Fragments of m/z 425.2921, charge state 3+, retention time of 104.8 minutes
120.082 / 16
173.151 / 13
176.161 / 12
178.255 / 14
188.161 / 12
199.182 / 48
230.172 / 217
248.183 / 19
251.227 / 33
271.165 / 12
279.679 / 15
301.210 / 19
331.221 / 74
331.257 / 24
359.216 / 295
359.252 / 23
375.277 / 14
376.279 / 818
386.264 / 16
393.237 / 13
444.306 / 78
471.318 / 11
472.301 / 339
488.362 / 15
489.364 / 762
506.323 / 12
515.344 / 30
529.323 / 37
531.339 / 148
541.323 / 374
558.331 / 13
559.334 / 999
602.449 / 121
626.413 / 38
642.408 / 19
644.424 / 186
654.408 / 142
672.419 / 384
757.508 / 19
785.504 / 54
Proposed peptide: (tmt)-ELSLLLK(tmt)
Match confidence: 0.90
Other candidates: (tmt)-EISLLLK(tmt) [0.10]
I/L variants: identical fragment masses.
Calculated monoisotopic mass: 1272.8423 Da | Precursor mass error: +9.6 ppm | Share of listed intensity explained: 92% | Backbone bonds with an ion: 6 of 6 | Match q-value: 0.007 | Precursor neutral mass: 1272.854 Da | Order not shown by the fragments: none
Peak identities for the first candidate:
ion	m/z
intact tag	230.172
a1+	331.221
b1+	359.216
y1-NH3+	359.252
y1+	376.279
a2+	444.306
b2+	472.301
y2+	489.364
a3+	531.339
b3-H2O+	541.323
b3+	559.334
y3+	602.449
a4+	644.424
b4-H2O+	654.408
b4+	672.419
a5+	757.508
b5+	785.504

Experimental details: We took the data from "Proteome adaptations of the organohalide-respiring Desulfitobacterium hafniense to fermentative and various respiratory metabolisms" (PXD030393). The sample originates from Desulfitobacterium hafniense DCB-2. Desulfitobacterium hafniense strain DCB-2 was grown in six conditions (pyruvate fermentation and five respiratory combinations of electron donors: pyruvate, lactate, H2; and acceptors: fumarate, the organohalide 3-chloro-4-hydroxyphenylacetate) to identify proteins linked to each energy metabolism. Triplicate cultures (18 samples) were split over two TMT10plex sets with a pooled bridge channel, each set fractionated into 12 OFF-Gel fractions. Conditions of this sample: strain: DCB-2; material: cells; extract: OFF-Gel peptide fraction; fraction: 07. Protein cleavage by trypsin. Instrument used: Orbitrap Fusion Lumos. Fragmentation used: HCD.